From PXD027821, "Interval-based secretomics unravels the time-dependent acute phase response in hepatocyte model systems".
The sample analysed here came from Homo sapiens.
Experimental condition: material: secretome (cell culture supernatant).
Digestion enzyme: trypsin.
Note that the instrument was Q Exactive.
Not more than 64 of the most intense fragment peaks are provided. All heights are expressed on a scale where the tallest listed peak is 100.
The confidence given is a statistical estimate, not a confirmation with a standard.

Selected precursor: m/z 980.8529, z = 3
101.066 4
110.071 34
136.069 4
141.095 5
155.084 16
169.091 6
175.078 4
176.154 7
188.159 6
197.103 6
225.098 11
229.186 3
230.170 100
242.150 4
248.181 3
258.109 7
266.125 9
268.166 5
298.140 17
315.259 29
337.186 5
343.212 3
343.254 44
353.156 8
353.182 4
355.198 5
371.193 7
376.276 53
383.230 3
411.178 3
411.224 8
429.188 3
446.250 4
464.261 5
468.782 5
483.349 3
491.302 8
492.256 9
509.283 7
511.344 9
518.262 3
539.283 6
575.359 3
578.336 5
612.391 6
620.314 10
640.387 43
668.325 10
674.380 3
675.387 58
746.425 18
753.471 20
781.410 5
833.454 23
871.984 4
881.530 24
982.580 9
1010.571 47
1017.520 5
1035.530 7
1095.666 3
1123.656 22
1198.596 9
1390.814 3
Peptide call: [TMT6plex]-LPAELQELPGLSHQYW[Oxidation]SAPSDK[TMT6plex], 0.90
Calculated monoisotopic mass: 2939.5435 Da; Cleavages seen: 16 of 21; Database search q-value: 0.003; Neutral mass: 2939.537 Da; Residues the ladder does not order: P2-A3, P9-L11, S12-Q14
Assigned peaks:
101.066 4 ?
110.071 34 imm. H
136.069 4 ?
141.095 5 ?
155.084 16 ?
169.091 6 ?
175.078 4 ?
176.154 7 ?
188.159 6 ?
197.103 6 internal SH-CO
225.098 11 internal SH
229.186 3 ?
230.170 100 tag ion
242.150 4 internal LQ
248.181 3 ?
258.109 7 internal QE
266.125 9 internal HQ
268.166 5 internal LPG
298.140 17 internal PAE
315.259 29 a1
337.186 5 ?
343.212 3 ?
343.254 44 b1
353.156 8 internal SHQ
353.182 4 internal ELQ-H2O
355.198 5 internal PGLS
371.193 7 internal ELQ
376.276 53 y1
383.230 3 ?
411.178 3 ?
411.224 8 internal PAEL
429.188 3 internal HQY
446.250 4 ?
464.261 5 ?
468.782 5 ?
483.349 3 a3
491.302 8 y2
492.256 9 internal PGLSH
509.283 7 ?
511.344 9 b3
518.262 3 ?
539.283 6 internal PAELQ
575.359 3 ?
578.336 5 y3
612.391 6 a4
620.314 10 internal PGLSHQ
640.387 43 b4
668.325 10 internal PAELQE
674.380 3 ?
675.387 58 y4
746.425 18 y5
753.471 20 b5
781.410 5 ?
833.454 23 y6
871.984 4 b14 2+
881.530 24 b6
982.580 9 a7
1010.571 47 b7
1017.520 5 y7-H2O
1035.530 7 y7
1095.666 3 a8
1123.656 22 b8
1198.596 9 y8
1390.814 3 b11